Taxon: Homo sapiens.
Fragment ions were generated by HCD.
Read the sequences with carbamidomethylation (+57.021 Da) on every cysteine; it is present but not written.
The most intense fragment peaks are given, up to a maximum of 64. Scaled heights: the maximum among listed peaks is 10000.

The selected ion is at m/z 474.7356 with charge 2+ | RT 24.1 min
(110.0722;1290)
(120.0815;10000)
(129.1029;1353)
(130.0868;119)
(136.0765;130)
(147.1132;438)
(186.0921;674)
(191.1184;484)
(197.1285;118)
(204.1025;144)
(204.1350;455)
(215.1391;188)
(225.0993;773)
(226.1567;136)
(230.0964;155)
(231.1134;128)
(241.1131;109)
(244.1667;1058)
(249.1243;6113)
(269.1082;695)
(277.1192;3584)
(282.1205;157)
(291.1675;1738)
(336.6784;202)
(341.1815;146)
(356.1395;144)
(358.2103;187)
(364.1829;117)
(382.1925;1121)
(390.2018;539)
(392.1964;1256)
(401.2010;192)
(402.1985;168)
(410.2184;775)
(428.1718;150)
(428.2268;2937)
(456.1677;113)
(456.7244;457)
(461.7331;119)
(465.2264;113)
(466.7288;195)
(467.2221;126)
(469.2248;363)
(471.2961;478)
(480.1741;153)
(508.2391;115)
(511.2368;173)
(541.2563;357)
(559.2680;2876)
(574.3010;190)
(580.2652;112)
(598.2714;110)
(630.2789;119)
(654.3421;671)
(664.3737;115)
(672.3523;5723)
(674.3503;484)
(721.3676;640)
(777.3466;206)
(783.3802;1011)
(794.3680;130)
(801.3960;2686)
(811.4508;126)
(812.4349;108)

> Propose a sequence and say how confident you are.
FELMHSGK
Probability: 99%
Lower-ranked matches: none found

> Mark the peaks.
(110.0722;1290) imm. H
(120.0815;10000) imm. F
(129.1029;1353) y1-H2O
(130.0868;119) y1-NH3
(136.0765;130) ?
(147.1132;438) y1
(186.0921;674) ?
(191.1184;484) ?
(197.1285;118) ?
(204.1025;144) ?
(204.1350;455) y2
(215.1391;188) ?
(225.0993;773) internal HS
(226.1567;136) ?
(230.0964;155) ?
(231.1134;128) ?
(241.1131;109) internal MH-CO
(244.1667;1058) ?
(249.1243;6113) a2
(269.1082;695) internal MH
(277.1192;3584) b2
(282.1205;157) internal HSG
(291.1675;1738) y3
(336.6784;202) y6++
(341.1815;146) ?
(356.1395;144) internal MHS
(358.2103;187) ?
(364.1829;117) ?
(382.1925;1121) internal LMH
(390.2018;539) b3
(392.1964;1256) y7-H2O++
(401.2010;192) y7++
(402.1985;168) ?
(410.2184;775) y4-H2O
(428.1718;150) ?
(428.2268;2937) y4
(456.1677;113) ?
(456.7244;457) ?
(461.7331;119) ?
(465.2264;113) ?
(466.7288;195) ?
(467.2221;126) ?
(469.2248;363) internal LMHS
(471.2961;478) ?
(480.1741;153) ?
(508.2391;115) ?
(511.2368;173) internal ELMH
(541.2563;357) y5-H2O
(559.2680;2876) y5
(574.3010;190) ?
(580.2652;112) ?
(598.2714;110) ?
(630.2789;119) ?
(654.3421;671) y6-H2O
(664.3737;115) ?
(672.3523;5723) y6
(674.3503;484) ?
(721.3676;640) ?
(777.3466;206) ?
(783.3802;1011) y7-H2O
(794.3680;130) ?
(801.3960;2686) y7
(811.4508;126) ?
(812.4349;108) ?

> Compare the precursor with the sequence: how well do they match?
The m/z should be 474.7340 in theory, so the error is +3.3 ppm.

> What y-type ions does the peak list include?
y1, y2, y3, y4, y5, y6 and y7.